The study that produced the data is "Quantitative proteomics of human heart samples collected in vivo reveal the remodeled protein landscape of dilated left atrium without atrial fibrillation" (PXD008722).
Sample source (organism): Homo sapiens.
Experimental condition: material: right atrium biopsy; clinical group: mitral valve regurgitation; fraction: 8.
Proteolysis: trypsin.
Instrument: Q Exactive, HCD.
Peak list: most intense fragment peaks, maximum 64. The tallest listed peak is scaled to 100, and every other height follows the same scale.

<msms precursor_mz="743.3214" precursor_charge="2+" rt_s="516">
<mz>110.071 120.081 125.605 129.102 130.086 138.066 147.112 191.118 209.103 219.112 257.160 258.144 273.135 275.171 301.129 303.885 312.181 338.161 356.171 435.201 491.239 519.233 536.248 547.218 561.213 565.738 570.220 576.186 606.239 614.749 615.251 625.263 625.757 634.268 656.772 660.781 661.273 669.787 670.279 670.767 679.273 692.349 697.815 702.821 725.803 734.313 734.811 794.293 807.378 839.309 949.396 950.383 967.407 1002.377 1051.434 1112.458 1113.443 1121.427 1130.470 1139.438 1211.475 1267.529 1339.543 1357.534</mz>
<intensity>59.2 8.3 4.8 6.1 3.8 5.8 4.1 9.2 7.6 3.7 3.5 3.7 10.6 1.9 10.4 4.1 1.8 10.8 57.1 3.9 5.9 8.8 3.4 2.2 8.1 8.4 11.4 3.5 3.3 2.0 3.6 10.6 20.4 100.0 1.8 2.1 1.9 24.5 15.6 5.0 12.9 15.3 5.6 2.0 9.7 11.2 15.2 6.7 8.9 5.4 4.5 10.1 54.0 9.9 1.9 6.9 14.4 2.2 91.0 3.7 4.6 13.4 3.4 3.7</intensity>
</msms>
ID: FAHYC[+57.0215]DRTC[+57.0215]QK
Confidence in the match: 99%
Monoisotopic mass: 1484.6289 Da; Error: -0.4 ppm; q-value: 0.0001; From protein: Histone-lysine N-methyltransferase SMYD1 (SMYD1, Q8NB12); Location: 70-80; Taxon: Homo sapiens; Order not shown by the fragments: none
Annotated peaks:
imm. H 110.071
imm. F 120.081
y(1)-H2O 129.102
y(1)-NH3 130.086
y(1) 147.112
a(2) 191.118
internal AH 209.103
b(2) 219.112
y(2)-H2O 257.160
y(2)-NH3 258.144
internal HY-CO 273.135
y(2) 275.171
internal HY 301.129
b(3)-H2O 338.161
b(3) 356.171
y(3) 435.201
a(4) 491.239
b(4) 519.233
y(4) 536.248
y(8) 2+ 565.738
internal HYC[+57.0215]D 576.186
b(9) 2+ 606.239
y(9)-H2O 2+ 625.263
y(9)-NH3 2+ 625.757
y(9) 2+ 634.268
y(10)-H2O 2+ 660.781
y(10) 2+ 669.787
y(5) 692.349
p-H2O 2+ 734.313
p-NH3 2+ 734.811
b(6) 794.293
y(6) 807.378
y(7)-H2O 949.396
y(7) 967.407
b(8) 1051.434
y(8)-H2O 1112.458
y(8)-NH3 1113.443
y(8) 1130.470
b(9) 1211.475
y(9) 1267.529